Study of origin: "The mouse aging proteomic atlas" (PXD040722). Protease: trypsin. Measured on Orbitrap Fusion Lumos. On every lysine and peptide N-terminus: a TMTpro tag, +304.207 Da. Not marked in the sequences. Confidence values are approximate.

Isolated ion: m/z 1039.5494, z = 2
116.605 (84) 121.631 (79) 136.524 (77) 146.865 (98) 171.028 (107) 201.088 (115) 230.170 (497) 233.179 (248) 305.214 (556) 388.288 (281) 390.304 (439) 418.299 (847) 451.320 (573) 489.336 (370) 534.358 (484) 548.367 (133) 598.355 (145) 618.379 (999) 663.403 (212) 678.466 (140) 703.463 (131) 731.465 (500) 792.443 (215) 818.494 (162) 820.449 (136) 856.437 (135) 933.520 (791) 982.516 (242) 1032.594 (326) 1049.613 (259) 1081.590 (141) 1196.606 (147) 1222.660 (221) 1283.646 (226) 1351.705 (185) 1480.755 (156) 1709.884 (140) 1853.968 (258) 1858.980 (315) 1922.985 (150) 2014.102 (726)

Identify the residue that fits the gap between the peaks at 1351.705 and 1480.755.
Peak-to-peak difference 129.050; matches glutamate (E), residue mass 129.043.

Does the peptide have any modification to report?
Yes, it carries oxidation to kynurenine on W8 and oxidation on M11.

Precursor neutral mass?
2077.084 Da, which is the difference m/z − 1.00728 multiplied by 2.

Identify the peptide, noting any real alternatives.
- LAEISDVW[+3.9949]EEM[+15.9949]K: high, 90%

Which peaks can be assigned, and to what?
451.32 y1 +K, 598.36 y2 +M[+15.9949], 856.44 y4 +EE, 418.30 b1 +L, 489.34 b2 +A, 618.38 b3 +E, 731.47 b4 +I, 818.49 b5 +S, 933.52 b6 +D, 1032.59 b7 +V, 1222.66 b8 +W[+3.9949], 1351.71 b9 +E, 1480.76 b10 +E, 534.36 y2-64, 663.40 y3-64, 792.44 y4-64, 982.52 y5-64, 1081.59 y6-64, 1196.61 y7-64, 1283.65 y8-64, 390.30 a1, 703.46 a4, 201.09 int. AE, 305.21 intact tag

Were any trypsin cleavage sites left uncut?
Zero missed sites.